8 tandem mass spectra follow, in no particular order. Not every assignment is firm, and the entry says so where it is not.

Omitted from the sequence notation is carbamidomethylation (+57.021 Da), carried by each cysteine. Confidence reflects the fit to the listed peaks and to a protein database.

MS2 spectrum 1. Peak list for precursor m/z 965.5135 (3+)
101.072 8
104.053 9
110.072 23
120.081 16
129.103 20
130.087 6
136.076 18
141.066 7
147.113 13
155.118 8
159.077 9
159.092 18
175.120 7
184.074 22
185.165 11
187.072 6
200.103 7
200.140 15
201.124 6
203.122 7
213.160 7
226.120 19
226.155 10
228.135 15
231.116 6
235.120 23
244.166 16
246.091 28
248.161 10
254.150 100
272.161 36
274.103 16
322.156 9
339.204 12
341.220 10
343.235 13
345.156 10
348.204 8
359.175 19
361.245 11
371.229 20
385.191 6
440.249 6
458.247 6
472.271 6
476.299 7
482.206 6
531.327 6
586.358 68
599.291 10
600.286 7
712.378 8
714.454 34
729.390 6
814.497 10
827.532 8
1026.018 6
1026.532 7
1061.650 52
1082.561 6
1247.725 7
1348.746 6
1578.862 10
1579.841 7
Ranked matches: {"GTIVM[+15.9949]NLLSDAAQSETWPHIKPQITK": "weak, 60%", "GTIVMNLLSDAAQSETW[+15.9949]PHIKPQITK": "very weak, 30%"}
The fragments leave the site open.
Protein match: Ketol-acid reductoisomerase, mitochondrial (ilv-2, P38674)
Ions assigned for the leading candidate:
- b3-18, 254.150
- y5, 586.358
- y9, 1061.650
- b3, 272.161
- y6, 714.454
- internal PH, 235.120
- immonium H, 110.072
- b4, 371.229
- y1-18, 129.103
- internal PQ, 226.120
- immonium W, 159.092
- internal SDA, 274.103
- a3, 244.166
- internal NL, 228.135
- internal NL-28, 200.140
- y3-18, 343.235
- y1, 147.113
- internal PQI, 339.204
- y3, 361.245
- internal IV-28, 185.165
- internal KP, 226.155
- internal NLL, 341.220
- y2, 248.161
- b2, 159.077
- immonium M, 104.053
- immonium Q, 101.072
- y7, 827.532
- internal PHI, 348.204
- internal PHIK, 476.299
- internal IV, 213.160
- y10, 1247.725
- internal AQ, 200.103
- b2-18, 141.066
- internal LS, 201.124
- y9^2, 531.327
- internal DA, 187.072
- y1-17, 130.087
- internal PQIT, 440.249

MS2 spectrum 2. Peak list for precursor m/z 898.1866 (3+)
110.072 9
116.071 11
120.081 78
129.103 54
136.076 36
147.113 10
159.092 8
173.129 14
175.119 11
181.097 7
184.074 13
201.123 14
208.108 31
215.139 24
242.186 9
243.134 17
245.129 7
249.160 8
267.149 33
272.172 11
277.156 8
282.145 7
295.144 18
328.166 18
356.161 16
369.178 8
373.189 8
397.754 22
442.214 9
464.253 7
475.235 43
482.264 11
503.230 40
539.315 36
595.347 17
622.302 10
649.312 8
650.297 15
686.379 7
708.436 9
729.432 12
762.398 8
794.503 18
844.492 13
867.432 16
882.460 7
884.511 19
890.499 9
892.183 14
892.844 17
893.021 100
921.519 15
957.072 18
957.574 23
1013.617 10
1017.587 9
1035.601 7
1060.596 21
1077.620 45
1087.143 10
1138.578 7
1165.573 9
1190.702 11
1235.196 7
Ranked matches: {"QPFFFLKPPSSIILPGEGPVIRPR": "strong, 90%"}
Elemental formula: C130H202N32O30; Protein match: 2-keto-4-pentenoate hydratase (NCU03283, V5IR23)
Ions assigned:
- y17^2, 893.021
- immonium F, 120.081
- y10, 1077.620
- b4-17, 503.230
- y10^2, 539.315
- internal FF-28, 267.149
- b2-18, 208.108
- y18^2 M+1, 957.574
- y7^2, 397.754
- y10-17, 1060.596
- y17-17^2, 884.511
- y18^2, 957.072
- y7, 794.503
- internal FF, 295.144
- internal PPSSII, 595.347
- b3-17, 356.161
- b5-17, 650.297
- internal SI-28, 173.129
- internal SI, 201.123
- parent-18^3, 892.183
- y16^2, 844.492
- y9-17^2, 482.264
- y1, 175.119
- y11, 1190.702
- y2, 272.172
- y20^2, 1087.143
- y19^2, 1013.617
- internal FFF, 442.214
- b7-18, 890.499
- internal LK, 242.186
- b3, 373.189
- b6-18, 762.398
- b5-18, 649.312
- internal PPSS, 369.178
- internal PPS, 282.145
- internal PF, 245.129
- b12-18^2, 686.379

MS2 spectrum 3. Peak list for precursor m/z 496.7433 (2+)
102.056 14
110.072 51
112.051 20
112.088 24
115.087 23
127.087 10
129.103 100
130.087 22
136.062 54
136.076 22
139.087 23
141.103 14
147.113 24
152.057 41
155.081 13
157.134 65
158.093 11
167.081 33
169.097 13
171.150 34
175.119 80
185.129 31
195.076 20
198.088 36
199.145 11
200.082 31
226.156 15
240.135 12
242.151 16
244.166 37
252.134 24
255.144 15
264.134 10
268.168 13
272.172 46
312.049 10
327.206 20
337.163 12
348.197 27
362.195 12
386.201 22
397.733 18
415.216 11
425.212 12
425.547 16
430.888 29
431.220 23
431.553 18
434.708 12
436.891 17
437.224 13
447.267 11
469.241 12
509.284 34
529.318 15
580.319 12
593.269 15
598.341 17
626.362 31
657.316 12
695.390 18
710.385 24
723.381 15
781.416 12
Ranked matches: {"LAGASPAT[+79.9663]PK": "strong, 90%", "LAGAS[+79.9663]PATPK": "very weak, 5%"}
The fragments leave the site open.
Elemental formula: C40H70N11O16P; Protein match: Polarized growth protein Boi2 (NCU06648, Q7S7I3)
Ions assigned for the leading candidate:
- y1-18, 129.103
- a2, 157.134
- y2, 244.166
- b2, 185.129
- y1, 147.113
- y8-98, 710.385
- y1-17, 130.087
- y3-98, 327.206
- b3, 242.151
- y2-18, 226.156
- y5, 593.269
- y9-98, 781.416

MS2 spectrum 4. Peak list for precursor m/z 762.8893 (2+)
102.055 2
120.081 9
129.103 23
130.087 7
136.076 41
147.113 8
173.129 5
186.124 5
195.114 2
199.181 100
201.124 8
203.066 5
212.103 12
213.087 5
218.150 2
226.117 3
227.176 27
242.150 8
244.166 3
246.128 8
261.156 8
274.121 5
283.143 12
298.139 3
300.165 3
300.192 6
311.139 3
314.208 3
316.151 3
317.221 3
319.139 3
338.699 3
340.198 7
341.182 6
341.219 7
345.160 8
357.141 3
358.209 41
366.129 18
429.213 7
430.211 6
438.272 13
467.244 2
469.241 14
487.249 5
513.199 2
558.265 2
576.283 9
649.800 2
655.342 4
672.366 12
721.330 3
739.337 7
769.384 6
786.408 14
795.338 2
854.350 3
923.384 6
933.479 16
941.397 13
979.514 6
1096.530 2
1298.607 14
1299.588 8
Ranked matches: {"LISDYFNGKEPNK": "very strong, 99%"}
Elemental formula: C69H105N17O22; Protein match: Heat shock 70 kDa protein (hsps-1, Q01233)
Ions assigned:
- a2, 199.181
- y3, 358.209
- immonium Y, 136.076
- b2, 227.176
- y1-18, 129.103
- internal SDY, 366.129
- y8, 933.479
- y11, 1298.607
- y7, 786.408
- y4-18, 469.241
- internal PN, 212.103
- y6, 672.366
- internal YF-28, 283.143
- immonium F, 120.081
- internal IS, 201.124
- y2, 261.156
- y1, 147.113
- y3-18, 340.198
- internal NGKE, 429.213
- y1-17, 130.087
- y3-17, 341.182
- y7-17, 769.384
- internal GK, 186.124
- y4, 487.249
- internal IS-28, 173.129
- internal SD, 203.066
- y6-17, 655.342
- internal NGK, 300.165
- internal FNG, 319.139
- internal ISD, 316.151
- internal YF, 311.139
- b3, 314.208
- internal ISD-18, 298.139
- immonium E, 102.055
- internal SDYF, 513.199
- y8^2, 467.244
- y11^2, 649.800

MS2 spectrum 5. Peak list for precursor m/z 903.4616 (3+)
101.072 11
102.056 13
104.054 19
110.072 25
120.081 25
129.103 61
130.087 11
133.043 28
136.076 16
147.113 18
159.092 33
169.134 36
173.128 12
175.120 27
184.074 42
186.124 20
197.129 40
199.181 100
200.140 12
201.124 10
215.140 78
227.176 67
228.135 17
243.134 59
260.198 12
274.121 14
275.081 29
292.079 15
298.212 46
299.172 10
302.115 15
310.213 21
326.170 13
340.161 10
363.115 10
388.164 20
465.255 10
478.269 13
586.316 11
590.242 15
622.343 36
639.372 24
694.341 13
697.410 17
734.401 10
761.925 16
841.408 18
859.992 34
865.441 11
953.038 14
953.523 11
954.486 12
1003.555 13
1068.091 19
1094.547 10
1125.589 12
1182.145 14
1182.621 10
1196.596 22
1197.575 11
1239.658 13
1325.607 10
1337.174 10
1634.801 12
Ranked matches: {"IIAMCNIAGKPVICATQM[+15.9949]LESMIK": "weak, 45%", "IIAM[+15.9949]CNIAGKPVICATQMLESMIK": "very weak, 15%"}
The fragments leave the site open.
Ions assigned for the leading candidate:
- a2, 199.181
- b2, 227.176
- y1-18, 129.103
- b3, 298.212
- immonium C(cam), 133.043
- internal PVI, 310.213
- internal CNI, 388.164
- immonium M, 104.054
- y1, 147.113
- immonium E, 102.056
- y4, 478.269
- y2, 260.198
- y1-17, 130.087
- immonium Q, 101.072
- y21-17^2, 1197.575
- internal AMC, 363.115
- internal NIA, 299.172

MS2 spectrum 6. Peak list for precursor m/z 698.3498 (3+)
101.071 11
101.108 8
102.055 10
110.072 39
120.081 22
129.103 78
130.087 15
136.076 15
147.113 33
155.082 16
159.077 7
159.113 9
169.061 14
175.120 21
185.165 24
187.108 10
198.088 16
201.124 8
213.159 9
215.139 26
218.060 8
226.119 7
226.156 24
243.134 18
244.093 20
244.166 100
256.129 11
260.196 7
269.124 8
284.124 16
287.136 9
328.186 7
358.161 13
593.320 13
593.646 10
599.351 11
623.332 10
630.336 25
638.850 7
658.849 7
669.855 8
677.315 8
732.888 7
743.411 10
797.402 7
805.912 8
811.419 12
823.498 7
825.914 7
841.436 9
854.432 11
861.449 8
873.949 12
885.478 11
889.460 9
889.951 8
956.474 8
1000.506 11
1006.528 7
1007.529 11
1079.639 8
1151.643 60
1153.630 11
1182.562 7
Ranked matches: {"IEDVIEQEHDAALGNGGLGR": "strong, 90%"}
Elemental formula: C87H141N27O33; Protein match: Alpha-1,4 glucan phosphorylase (NCU07027, Q7S9A9)
Ions assigned:
- immonium H, 110.072
- a2, 215.139
- y7, 630.336
- y1, 175.120
- b2, 243.134
- b3, 358.161
- y10, 885.478
- y11, 1000.506
- immonium Q, 101.071
- y8, 743.411
- immonium E, 102.055
- b8, 956.474

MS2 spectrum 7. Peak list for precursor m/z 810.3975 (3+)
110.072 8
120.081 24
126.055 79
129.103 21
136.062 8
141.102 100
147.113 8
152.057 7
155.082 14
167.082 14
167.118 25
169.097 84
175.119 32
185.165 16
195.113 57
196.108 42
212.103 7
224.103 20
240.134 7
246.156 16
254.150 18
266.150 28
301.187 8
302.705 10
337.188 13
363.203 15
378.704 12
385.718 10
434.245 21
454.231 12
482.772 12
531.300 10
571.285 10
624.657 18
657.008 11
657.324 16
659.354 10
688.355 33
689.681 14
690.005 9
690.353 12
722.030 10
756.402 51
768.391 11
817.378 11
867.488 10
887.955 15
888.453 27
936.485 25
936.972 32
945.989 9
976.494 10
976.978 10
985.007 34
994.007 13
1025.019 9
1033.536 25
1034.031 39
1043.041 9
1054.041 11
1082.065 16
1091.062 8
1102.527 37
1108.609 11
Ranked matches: {"APPPPPPAAPPRT[+79.9663]PTTDTFHQR": "strong, 90%"}
Elemental formula: C106H162N31O33P; Protein match: SH3 domain-containing protein (NCU07012, Q7S8D4)
Ions assigned:
- a2, 141.102
- b2, 169.097
- y19-98^2 M+1, 1034.031
- y9, 1102.527
- y18-98^2, 985.007
- y5, 688.355
- y1, 175.119
- b3, 266.150
- y16-98^2 M+1, 888.453
- y17-98^2, 936.485
- y19-98^2, 1033.536
- immonium F, 120.081
- y20-98^2, 1082.065
- y16-98^2, 887.955
- b4, 363.203
- internal PPAA, 337.188
- y13-98^2, 768.391
- y13^2, 817.378
- immonium H, 110.072
- internal PAA, 240.134

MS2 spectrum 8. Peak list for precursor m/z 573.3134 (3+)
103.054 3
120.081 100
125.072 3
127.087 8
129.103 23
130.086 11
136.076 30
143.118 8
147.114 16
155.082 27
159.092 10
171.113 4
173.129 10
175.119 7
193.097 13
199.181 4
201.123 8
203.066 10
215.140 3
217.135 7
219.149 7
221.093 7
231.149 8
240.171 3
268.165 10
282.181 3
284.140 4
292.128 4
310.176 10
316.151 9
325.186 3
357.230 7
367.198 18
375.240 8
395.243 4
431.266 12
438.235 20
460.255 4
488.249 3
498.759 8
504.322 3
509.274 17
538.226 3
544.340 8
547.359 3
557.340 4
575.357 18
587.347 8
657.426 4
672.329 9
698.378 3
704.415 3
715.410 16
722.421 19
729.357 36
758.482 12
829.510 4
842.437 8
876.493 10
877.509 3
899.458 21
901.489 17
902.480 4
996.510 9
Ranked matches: {"KFVSLFPGLGYAAGYK": "very strong, 99%"}
Elemental formula: C85H124N18O20; Protein match: Mitochondrial carrier protein (NCU03561, Q1K4V9)
Ions assigned:
- immonium F, 120.081
- y7, 729.357
- immonium Y, 136.076
- internal PG, 155.082
- y1-18, 129.103
- y9, 899.458
- y4, 438.235
- b6, 722.421
- b5, 575.357
- y3, 367.198
- y5, 509.274
- y1, 147.114
- internal GY-28, 193.097
- y1-17, 130.086
- internal PGL, 268.165
- y2, 310.176
- b8, 876.493
- internal SL-28, 173.129
- y6, 672.329
- y10, 996.510
- b3, 375.240
- internal GL-28, 143.118
- y10^2, 498.759
- internal SL, 201.123
- internal PG-28, 127.087
- y8, 842.437
- internal GY, 221.093
- b3-18, 357.230
- internal GYA, 292.128
- b5-18, 557.340
- internal GL, 171.113
- internal PGLG, 325.186
- internal PGLGY, 488.249
- a5, 547.359
- b6-18, 704.415

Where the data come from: organism=Neurospora crassa. The digest was prepared with trypsin. Spectra from Q Exactive.